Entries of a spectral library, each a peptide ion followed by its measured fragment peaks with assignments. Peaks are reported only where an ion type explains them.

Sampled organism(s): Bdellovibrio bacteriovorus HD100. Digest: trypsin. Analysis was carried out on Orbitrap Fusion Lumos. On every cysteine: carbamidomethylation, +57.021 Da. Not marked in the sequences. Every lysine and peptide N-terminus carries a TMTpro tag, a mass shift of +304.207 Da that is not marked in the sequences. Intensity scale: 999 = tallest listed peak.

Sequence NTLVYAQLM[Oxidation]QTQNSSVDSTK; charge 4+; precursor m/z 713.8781
Masse 1354.73 Int. 81 <b9>
Masse 1207.70 Int. 117 <b8>
Masse 1094.61 Int. 142 <b7>
Masse 1027.55 Int. 72 <y7>
Masse 966.56 Int. 173 <b6>
Masse 940.53 Int. 58 <y6>
Masse 895.52 Int. 291 <b5>
Masse 853.50 Int. 78 <y5>
Masse 754.43 Int. 586 <y4>
Masse 732.46 Int. 999 <b4>
Masse 639.40 Int. 307 <y3>
Masse 633.39 Int. 553 <b3>
Masse 552.37 Int. 281 <y2>
Masse 520.30 Int. 357 <b2>
Masse 451.32 Int. 662 <y1>
Masse 419.26 Int. 54 <b1>
Masse 389.18 Int. 52 <internal QLM[Oxidation]>
Masse 363.17 Int. 115 <internal YAQ>
Masse 305.22 Int. 58 <cleaved tag>
Masse 276.10 Int. 61 <internal M[Oxidation]Q>
Masse 267.68 Int. 54 <y2-H2O(2+)>
Masse 243.11 Int. 62 <internal QN>
Masse 136.08 Int. 269 <imm(Y)>
Match confidence: 0.99

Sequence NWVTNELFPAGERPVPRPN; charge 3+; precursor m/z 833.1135
Masse 1319.67 Int. 54 <y12-NH3>
Masse 1048.53 Int. 148 <b6>
Masse 1040.54 Int. 89 <y18(2+) isotope>
Masse 1040.04 Int. 52 <y18(2+)>
Masse 1004.52 Int. 72 <y9-NH3>
Masse 947.49 Int. 90 <y8-NH3>
Masse 827.77 Int. 999 <prec-NH3(3+) isotope>
Masse 827.44 Int. 478 <prec-NH3(3+)>
Masse 679.39 Int. 176 <y6>
Masse 676.42 Int. 227 <a3>
Masse 605.34 Int. 195 <b2>
Masse 595.82 Int. 97 <y11(2+) isotope>
Masse 595.32 Int. 88 <y11(2+)>
Masse 483.27 Int. 73 <y4>
Masse 466.24 Int. 74 <y4-NH3>
Masse 419.25 Int. 137 <b1>
Masse 418.25 Int. 58 <y7(2+)>
Masse 305.21 Int. 58 <cleaved tag>
Masse 230.11 Int. 105 <y2>
Match confidence: 0.99

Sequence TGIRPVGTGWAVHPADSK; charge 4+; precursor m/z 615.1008
Masse 1499.86 Int. 113 <b12>
Masse 1471.87 Int. 107 <a12>
Masse 1400.80 Int. 75 <b11>
Masse 1312.74 Int. 25 <b10-NH3>
Masse 958.53 Int. 22 <y6>
Masse 821.47 Int. 452 <y5>
Masse 818.96 Int. 120 <b13(2+)>
Masse 750.44 Int. 691 <b12(2+)>
Masse 724.42 Int. 259 <y4>
Masse 700.90 Int. 999 <b11(2+)>
Masse 665.38 Int. 316 <b10(2+)>
Masse 653.38 Int. 294 <y3>
Masse 578.66 Int. 24 <b14(3+)>
Masse 572.34 Int. 66 <b9(2+)>
Masse 546.31 Int. 28 <b13(3+)>
Masse 538.35 Int. 219 <y2>
Masse 479.77 Int. 48 <y6(2+)>
Masse 470.76 Int. 102 <y6-H2O(2+)>
Masse 451.32 Int. 132 <y1>
Masse 411.24 Int. 250 <y5(2+)>
Masse 371.16 Int. 23 <internal PADS>
Masse 366.74 Int. 67 <b4(2+)>
Masse 305.21 Int. 46 <cleaved tag>
Masse 284.12 Int. 60 <internal PAD>
Masse 235.12 Int. 27 <internal HP>
Masse 110.07 Int. 492 <imm(H)>
Match confidence: 0.99

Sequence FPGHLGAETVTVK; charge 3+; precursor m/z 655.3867
Masse 1221.73 Int. 25 <y9>
Masse 1113.60 Int. 28 <b8>
Masse 1108.65 Int. 143 <y8>
Masse 1090.64 Int. 26 <y8-H2O>
Masse 1051.63 Int. 42 <y7>
Masse 984.56 Int. 21 <b7>
Masse 980.59 Int. 83 <y6>
Masse 962.58 Int. 19 <y6-H2O>
Masse 913.52 Int. 15 <b6>
Masse 856.49 Int. 40 <b5>
Masse 851.55 Int. 196 <y5>
Masse 833.54 Int. 15 <y5-H2O>
Masse 828.51 Int. 13 <a5>
Masse 756.94 Int. 32 <y12(2+)>
Masse 750.50 Int. 213 <y4>
Masse 748.42 Int. 18 <b12-H2O(2+)>
Masse 743.41 Int. 251 <b4>
Masse 715.42 Int. 102 <a4>
Masse 707.88 Int. 29 <b11(2+)>
Masse 698.88 Int. 153 <b11-H2O(2+)>
Masse 651.43 Int. 685 <y3>
Masse 648.35 Int. 66 <b10-H2O(2+)>
Masse 607.83 Int. 176 <b9(2+)>
Masse 606.36 Int. 811 <b3>
Masse 598.82 Int. 553 <b9-H2O(2+)>
Masse 557.30 Int. 421 <b8(2+)>
Masse 550.39 Int. 263 <y2>
Masse 492.78 Int. 355 <b7(2+)>
Masse 457.26 Int. 636 <b6(2+)>
Masse 452.28 Int. 351 <b1>
Masse 451.32 Int. 567 <y1>
Masse 428.75 Int. 258 <b5(2+)>
Masse 372.21 Int. 999 <b4(2+)>
Masse 371.19 Int. 28 <internal LGAE>
Masse 305.21 Int. 62 <cleaved tag>
Masse 292.14 Int. 24 <internal PGH>
Masse 242.15 Int. 20 <internal LGA>
Masse 201.12 Int. 16 <internal TV>
Masse 110.07 Int. 351 <imm(H)>
Match confidence: 0.99

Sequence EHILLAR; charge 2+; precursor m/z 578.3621
Masse 910.56 Int. 196 <b5>
Masse 797.48 Int. 288 <b4>
Masse 722.47 Int. 721 <y6>
Masse 684.40 Int. 346 <b3>
Masse 656.40 Int. 123 <a3>
Masse 585.41 Int. 138 <y5>
Masse 571.32 Int. 999 <b2>
Masse 472.32 Int. 189 <y4>
Masse 455.79 Int. 198 <b5(2+)>
Masse 434.26 Int. 348 <b1>
Masse 406.26 Int. 70 <a1>
Masse 399.25 Int. 530 <b4(2+)>
Masse 364.23 Int. 98 <internal HIL>
Masse 359.24 Int. 153 <y3>
Masse 342.21 Int. 104 <y3-NH3>
Masse 305.21 Int. 118 <cleaved tag>
Masse 246.16 Int. 83 <y2>
Masse 229.13 Int. 114 <y2-NH3>
Match confidence: 0.98